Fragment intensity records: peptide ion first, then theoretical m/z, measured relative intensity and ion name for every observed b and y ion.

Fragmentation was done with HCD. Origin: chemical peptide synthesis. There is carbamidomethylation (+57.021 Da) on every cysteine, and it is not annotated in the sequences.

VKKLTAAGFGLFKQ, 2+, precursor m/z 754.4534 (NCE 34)
1280.736[28.0%] = y12
1233.735[20.0%] = b12
1152.641[47.0%] = y11
1086.667[22.0%] = b11
1039.557[57.0%] = y10
973.583[10.0%] = b10
938.509[26.0%] = y9
916.561[7.0%] = b9
867.472[32.0%] = y8
796.435[29.0%] = y7
769.493[6.0%] = b8
739.414[11.0%] = y6
712.472[14.0%] = b7
704.919[14.0%] = y13++
681.419[6.0%] = b13++
640.872[16.0%] = y12++
592.345[25.0%] = y5
570.397[10.0%] = b5
535.324[5.0%] = y4
469.350[32.0%] = b4
422.240[34.0%] = y3
356.266[13.0%] = b3
275.171[95.0%] = y2
228.171[48.0%] = b2
147.076[100.0%] = y1

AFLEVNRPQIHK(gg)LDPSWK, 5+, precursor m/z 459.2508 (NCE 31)
1124.585[1.0%] = y8
987.526[4.0%] = y7
916.500[2.0%] = y14++
866.966[2.0%] = y13++
745.388[6.0%] = y6
731.894[1.0%] = y11++
692.045[7.0%] = y16+++
654.350[45.0%] = y15+++
654.018[2.0%] = b16+++
632.304[5.0%] = y5
619.338[2.0%] = y9++
611.336[34.0%] = y14+++
592.657[5.0%] = b14+++
578.313[8.0%] = y13+++
562.796[5.0%] = y8++
540.299[1.0%] = y12+++
517.277[100.0%] = y4
494.267[3.0%] = y7++
488.265[2.0%] = y11+++
420.224[23.0%] = y3
333.192[21.0%] = y2
332.197[2.0%] = b3
259.142[53.0%] = y4++
219.113[23.0%] = b2
147.113[19.0%] = y1

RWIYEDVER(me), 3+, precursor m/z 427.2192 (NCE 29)
863.405[21.0%] = b6
824.378[11.0%] = y6
748.378[9.0%] = b5
661.315[44.0%] = y5
619.335[49.0%] = b4
532.273[90.0%] = y4
456.272[100.0%] = b3
417.246[39.0%] = y3
343.188[13.0%] = b2
318.177[42.0%] = y2
209.126[3.0%] = y3++
189.135[34.0%] = y1